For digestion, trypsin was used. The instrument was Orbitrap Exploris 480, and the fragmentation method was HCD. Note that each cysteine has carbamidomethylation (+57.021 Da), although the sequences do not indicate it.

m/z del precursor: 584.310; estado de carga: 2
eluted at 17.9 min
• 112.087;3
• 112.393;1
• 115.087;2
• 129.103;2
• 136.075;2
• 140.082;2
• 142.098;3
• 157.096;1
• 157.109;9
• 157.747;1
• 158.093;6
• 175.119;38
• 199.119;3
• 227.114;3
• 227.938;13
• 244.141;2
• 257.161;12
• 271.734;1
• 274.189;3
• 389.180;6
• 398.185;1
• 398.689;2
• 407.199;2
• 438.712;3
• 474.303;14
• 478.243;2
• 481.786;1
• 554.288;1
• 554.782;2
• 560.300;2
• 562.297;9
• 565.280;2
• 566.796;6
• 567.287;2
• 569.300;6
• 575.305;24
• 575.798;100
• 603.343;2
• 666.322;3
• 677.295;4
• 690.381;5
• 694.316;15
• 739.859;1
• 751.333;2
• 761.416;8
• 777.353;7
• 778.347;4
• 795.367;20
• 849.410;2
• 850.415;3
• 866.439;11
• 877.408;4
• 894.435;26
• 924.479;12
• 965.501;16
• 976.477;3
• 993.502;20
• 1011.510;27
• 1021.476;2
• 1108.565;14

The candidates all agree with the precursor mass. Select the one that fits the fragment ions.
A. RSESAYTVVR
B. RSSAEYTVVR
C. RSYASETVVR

The peptide is RSYASETVVR (C). Matches among the b and y ions: 11 for A, 11 for B and 17 for C.

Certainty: very high
Peaks accounted for: 175.119 -> y1 | 274.189 -> y2 | 474.303 -> y4 | 603.343 -> y5 | 690.381 -> y6 | 761.416 -> y7 | 924.479 -> y8 | 1011.510 -> y9 | 244.141 -> b2 | 407.199 -> b3 | 478.243 -> b4 | 565.280 -> b5 | 694.316 -> b6 | 795.367 -> b7 | 398.185 -> b7++ | 894.435 -> b8 | 993.502 -> b9 | 157.109 -> y1-H2O | 158.093 -> y1-NH3 | 257.161 -> y2-NH3 | 227.114 -> b2-NH3 | 677.295 -> b6-NH3 | 777.353 -> b7-H2O | 778.347 -> b7-NH3 | 389.180 -> b7-H2O++ | 877.408 -> b8-NH3 | 438.712 -> b8-H2O++ | 976.477 -> b9-NH3 | 666.322 -> a6 | 866.439 -> a8 | 965.501 -> a9 | 575.305 -> parent-H2O++ | 575.798 -> parent-NH3++ | 112.087 -> immonium R-NH3 | 136.075 -> immonium Y